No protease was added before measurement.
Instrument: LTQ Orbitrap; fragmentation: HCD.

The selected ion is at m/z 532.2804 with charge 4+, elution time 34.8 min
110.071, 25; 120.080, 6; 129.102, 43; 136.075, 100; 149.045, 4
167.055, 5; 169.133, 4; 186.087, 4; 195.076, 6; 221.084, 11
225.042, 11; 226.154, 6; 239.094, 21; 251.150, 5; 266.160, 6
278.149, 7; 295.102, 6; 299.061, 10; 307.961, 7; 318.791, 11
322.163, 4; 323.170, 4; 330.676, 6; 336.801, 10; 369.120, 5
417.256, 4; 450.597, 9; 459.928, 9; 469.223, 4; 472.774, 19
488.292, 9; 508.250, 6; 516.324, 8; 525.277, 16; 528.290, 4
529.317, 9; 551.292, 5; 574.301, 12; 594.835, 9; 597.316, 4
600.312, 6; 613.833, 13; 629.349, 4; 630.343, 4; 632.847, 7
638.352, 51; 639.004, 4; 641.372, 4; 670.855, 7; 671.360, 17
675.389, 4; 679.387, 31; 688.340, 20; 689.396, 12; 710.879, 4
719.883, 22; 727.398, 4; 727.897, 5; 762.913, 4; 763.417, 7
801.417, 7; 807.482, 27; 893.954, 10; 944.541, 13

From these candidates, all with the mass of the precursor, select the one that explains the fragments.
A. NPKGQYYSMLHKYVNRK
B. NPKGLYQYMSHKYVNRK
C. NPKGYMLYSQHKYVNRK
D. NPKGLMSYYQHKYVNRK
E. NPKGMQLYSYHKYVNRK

NPKGQYYSMLHKYVNRK, listed as A. In terms of matched b and y ions, the counts are 16 for A, 10 for B, 9 for C, 9 for D and 9 for E.

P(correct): 99%
Interpreted peaks: immonium H (110.07); y1-H2O (129.10); immonium Y (136.08); internal GQ (186.09); b2-NH3 (195.08); internal PK (226.15); internal LH (251.15); internal HK (266.16); b3-NH3 (323.17); y3 (417.26); internal SMLH (469.22); y7++ (472.77); b5-NH3 (508.25); y4 (516.32); b5 (525.28); internal HKYV (528.29); y8++ (529.32); internal PKGQY (574.30); y9++ (594.84); y10-H2O++ (629.35); y10++ (638.35); y15+++ (639.00); y16+++ (671.36); y5 (679.39); b6 (688.34); y11-H2O++ (710.88); y11++ (719.88); y12++ (801.42); y6 (807.48); y14++ (893.95); y7 (944.54)